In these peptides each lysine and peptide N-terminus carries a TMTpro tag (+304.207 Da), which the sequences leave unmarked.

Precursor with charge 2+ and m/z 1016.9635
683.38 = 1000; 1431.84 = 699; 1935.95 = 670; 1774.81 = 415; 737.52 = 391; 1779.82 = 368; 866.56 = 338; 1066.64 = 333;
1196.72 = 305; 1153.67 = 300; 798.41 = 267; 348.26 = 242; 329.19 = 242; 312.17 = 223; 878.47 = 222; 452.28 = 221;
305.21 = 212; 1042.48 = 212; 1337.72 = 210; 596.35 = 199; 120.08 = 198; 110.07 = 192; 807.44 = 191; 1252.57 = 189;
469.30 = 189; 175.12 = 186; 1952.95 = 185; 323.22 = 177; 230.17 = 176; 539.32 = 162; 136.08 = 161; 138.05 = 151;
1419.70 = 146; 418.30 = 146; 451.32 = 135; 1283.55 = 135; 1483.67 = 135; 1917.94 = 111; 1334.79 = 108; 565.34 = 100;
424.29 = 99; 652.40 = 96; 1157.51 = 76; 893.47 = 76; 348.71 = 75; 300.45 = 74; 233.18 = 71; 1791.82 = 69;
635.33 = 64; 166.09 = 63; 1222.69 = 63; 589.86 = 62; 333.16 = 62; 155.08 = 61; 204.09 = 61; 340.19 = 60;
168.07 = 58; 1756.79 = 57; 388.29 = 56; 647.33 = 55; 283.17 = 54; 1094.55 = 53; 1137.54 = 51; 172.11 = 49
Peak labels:
y1 +R	175.12
y3 +PG	329.19
y6 +PGL	596.35
y7 +S	683.38
y8 +D	798.41
y10 +ED	1042.48
y11 +D	1157.51
b1 +F	452.28
b2 +S	539.32
b3 +I	652.40
y3-NH3	312.17
y13-H3PO4	1283.55
y15-H3PO4	1483.67
b6-H3PO4	893.47
b8-H3PO4	1137.54
b9-H3PO4	1252.57
a1	424.29
imm. F	120.08
cleaved tag	305.21
Best match: FSIGS(+79.97)DEDDSPGLPGR (0.99)
Elemental formula: C77[13C]7H131N20[15N]2O34P
Mass error: +0.7 ppm
Intensity explained: 34%
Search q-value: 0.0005
Taxon: Homo sapiens
Measured neutral mass: 2031.912 Da
Order not shown by the fragments: G4-S5, E7-D8, P11-L13, P14-G15

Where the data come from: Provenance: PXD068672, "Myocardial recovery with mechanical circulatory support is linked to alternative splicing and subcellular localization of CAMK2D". The sample under study is from Homo sapiens. The sample: material: left ventricular myocardium. Peptides were generated by digestion with trypsin. Data were collected on Q Exactive HF-X. Charge deconvolution was applied to those fragments whose charge was readable.